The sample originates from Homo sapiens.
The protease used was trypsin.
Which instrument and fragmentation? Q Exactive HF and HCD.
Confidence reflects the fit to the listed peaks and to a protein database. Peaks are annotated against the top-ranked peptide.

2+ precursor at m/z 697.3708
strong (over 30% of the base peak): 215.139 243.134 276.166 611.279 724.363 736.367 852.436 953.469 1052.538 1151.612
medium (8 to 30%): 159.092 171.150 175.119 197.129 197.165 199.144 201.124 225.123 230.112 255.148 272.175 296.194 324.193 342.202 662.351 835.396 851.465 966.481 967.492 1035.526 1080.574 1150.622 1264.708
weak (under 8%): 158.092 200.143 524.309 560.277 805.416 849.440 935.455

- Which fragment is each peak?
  {"y1": 175.119, "y2": 276.166, "y5": 611.279, "y6": 724.363, "y8": 953.469, "y9": 1052.538, "y10": 1151.612, "b2": 243.134, "b3": 342.202, "y1-NH3": 158.092, "y7-NH3": 835.396, "y8-H2O": 935.455, "b2-H2O": 225.123, "b3-H2O": 324.193, "b5-H2O": 524.309, "a2": 215.139, "int(VV-CO)": 171.150, "int(VV)": 199.144, "int(VT)": 201.124, "int(TQ)": 230.112}

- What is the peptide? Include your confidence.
  * ELVVTQLGYDTR [very strong, 99%]

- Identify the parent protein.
  ATP-dependent 6-phosphofructokinase, platelet type (PFKP, Q01813), residues 290 to 301.